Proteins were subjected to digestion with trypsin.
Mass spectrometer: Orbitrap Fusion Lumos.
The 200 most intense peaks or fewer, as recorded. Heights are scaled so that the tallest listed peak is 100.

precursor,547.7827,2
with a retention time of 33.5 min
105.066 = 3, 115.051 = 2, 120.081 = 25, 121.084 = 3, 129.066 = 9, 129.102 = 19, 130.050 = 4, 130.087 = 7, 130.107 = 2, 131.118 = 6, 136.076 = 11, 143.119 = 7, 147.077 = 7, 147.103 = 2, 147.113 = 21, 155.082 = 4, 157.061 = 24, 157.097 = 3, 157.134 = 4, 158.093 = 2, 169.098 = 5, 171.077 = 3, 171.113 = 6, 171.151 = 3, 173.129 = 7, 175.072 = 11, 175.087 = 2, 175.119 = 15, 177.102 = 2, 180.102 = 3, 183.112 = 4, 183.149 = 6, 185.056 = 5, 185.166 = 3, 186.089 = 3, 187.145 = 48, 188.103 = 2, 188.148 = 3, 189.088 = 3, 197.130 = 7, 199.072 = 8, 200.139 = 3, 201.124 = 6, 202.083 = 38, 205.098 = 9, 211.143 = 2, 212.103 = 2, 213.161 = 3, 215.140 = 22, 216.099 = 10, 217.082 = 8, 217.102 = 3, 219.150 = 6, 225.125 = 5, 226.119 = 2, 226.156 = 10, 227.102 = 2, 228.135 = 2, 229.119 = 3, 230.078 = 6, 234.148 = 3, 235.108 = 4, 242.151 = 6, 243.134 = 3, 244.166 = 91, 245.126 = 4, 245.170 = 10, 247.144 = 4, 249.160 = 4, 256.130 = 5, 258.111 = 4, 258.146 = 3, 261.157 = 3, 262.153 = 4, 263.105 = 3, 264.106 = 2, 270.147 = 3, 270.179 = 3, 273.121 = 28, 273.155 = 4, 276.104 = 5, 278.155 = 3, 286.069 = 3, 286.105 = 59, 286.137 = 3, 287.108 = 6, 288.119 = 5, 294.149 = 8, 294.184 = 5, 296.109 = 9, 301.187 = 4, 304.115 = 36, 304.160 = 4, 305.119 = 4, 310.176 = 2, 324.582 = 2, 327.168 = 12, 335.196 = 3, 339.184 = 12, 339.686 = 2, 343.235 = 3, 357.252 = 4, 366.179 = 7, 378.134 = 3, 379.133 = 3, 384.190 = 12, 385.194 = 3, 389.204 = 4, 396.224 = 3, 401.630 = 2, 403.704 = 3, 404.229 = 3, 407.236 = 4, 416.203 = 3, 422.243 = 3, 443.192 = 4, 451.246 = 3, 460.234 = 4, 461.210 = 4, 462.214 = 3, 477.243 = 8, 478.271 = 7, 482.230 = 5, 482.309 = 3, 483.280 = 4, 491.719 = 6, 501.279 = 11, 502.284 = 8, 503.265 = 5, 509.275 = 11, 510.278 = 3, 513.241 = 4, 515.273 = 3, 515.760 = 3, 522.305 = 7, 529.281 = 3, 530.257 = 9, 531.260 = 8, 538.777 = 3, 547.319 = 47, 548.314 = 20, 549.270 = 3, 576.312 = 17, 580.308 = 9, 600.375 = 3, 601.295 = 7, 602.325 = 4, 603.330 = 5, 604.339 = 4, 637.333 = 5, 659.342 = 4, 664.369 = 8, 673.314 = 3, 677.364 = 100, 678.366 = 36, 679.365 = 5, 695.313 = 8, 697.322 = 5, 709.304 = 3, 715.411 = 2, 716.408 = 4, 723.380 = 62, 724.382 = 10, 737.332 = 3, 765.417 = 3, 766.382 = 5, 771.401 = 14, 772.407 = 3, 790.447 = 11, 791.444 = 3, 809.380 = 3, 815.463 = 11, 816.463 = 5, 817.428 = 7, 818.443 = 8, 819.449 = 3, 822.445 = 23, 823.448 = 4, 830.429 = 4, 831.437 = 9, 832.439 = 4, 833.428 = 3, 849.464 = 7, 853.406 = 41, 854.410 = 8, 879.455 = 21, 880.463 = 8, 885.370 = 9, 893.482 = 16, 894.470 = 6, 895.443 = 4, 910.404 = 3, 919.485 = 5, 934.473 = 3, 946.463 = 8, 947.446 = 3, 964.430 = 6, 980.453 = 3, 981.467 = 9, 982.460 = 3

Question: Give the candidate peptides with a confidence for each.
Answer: SNAVFVNTSR (0.90)

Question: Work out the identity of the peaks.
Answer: y1 (175.119); y2 (262.153); y4 (477.243); y5 (576.312); y6 (723.380); y7 (822.445); y8 (893.482); b2 (202.083); b3 (273.121); y1-NH3 (158.093); b2-NH3 (185.056); b6-NH3 (601.295); a3 (245.126); precursor-H2O(2+) (538.777); immonium F (120.081); immonium F+i (121.084); y6+i (724.382); y7+i (823.448)

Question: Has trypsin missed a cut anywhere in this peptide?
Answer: No.

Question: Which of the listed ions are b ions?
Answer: b2 and b3.

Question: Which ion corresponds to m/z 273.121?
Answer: The ion b3 accounts for m/z 273.121: the first 3 residues (SNA), charge 1+.